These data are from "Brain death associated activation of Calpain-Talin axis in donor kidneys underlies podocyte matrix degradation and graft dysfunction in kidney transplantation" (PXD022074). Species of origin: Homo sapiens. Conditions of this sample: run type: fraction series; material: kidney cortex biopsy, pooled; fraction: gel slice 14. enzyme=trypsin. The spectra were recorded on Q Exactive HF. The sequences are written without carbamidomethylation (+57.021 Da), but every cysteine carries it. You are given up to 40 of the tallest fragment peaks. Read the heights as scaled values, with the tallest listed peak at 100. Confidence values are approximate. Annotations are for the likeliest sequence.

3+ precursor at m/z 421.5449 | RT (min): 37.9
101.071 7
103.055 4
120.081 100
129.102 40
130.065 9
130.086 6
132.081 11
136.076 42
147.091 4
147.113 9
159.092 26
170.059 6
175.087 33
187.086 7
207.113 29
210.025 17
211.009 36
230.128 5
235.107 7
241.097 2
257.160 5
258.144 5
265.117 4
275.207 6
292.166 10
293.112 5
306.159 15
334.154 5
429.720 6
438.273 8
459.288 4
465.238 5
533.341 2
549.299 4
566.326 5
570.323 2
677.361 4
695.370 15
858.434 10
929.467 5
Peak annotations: y1 147.113; y2 275.207; y3 438.273; y4 566.326; y5 695.370; y6 858.434; y6²⁺ 429.720; y7 929.467; y7²⁺ 465.238; b2 334.154; y1-H2O 129.102; y1-NH3 130.086; y4-NH3 549.299; y5-H2O 677.361; a2 306.159; AY-CO internal 207.113; AY internal 235.107; YE-CO internal 265.117; YK internal 292.166; YE internal 293.112; Q immonium 101.071; F immonium 120.081; Y immonium 136.076; W immonium 159.092
Possible peptides:
1. FWAYEQYKK | secure
Molecular formula: C63H83N13O15; Precursor mass error: -0.2 ppm; Bond coverage: 7 of 8; Protein's organism: Homo sapiens; Observed mass: 1261.613 Da